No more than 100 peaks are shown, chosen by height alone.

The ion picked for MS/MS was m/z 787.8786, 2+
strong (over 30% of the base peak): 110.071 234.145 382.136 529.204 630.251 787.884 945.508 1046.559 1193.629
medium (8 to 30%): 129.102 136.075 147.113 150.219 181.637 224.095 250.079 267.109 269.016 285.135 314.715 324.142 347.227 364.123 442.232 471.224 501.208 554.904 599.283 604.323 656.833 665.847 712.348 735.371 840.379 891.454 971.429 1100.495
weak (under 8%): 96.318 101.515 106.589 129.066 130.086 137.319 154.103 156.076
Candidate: DEHFTPLMEQISK [firm, 99%]
Modifications: none | Elemental formula: C69H107N17O23S | Error: -1.3 ppm | Explained intensity: 78% | Bond coverage: 9 of 12 | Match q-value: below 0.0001 | Order not shown by the fragments: D1-E2, P6-L7, E9-Q10
Ions assigned: b3 (382.136) | y8 (945.508) | y9 (1046.559) | b5 (630.251) | y10 (1193.629) | y2 (234.145) | immonium H (110.071) | b4 (529.204) | precursor^2 (787.884) | y11^2 (665.847) | y1-18 (129.102) | internal HF (285.135) | a4 (501.208) | internal PLMEQ (599.283) | y11-18^2 (656.833) | b3-18 (364.123) | y3 (347.227) | y5 (604.323) | y6 (735.371) | b7 (840.379) | internal EH (267.109) | b8 (971.429) | internal PLME (471.224) | y1 (147.113) | y1-17 (130.086)

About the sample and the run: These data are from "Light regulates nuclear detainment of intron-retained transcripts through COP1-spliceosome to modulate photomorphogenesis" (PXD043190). Source organism: Arabidopsis thaliana. Sample details: genotype: DCS2 overexpression (YFP tag); treatment: immunoprecipitation bait DCS2 (YFP tag). The sample was digested using trypsin. Setup: Orbitrap Fusion, HCD.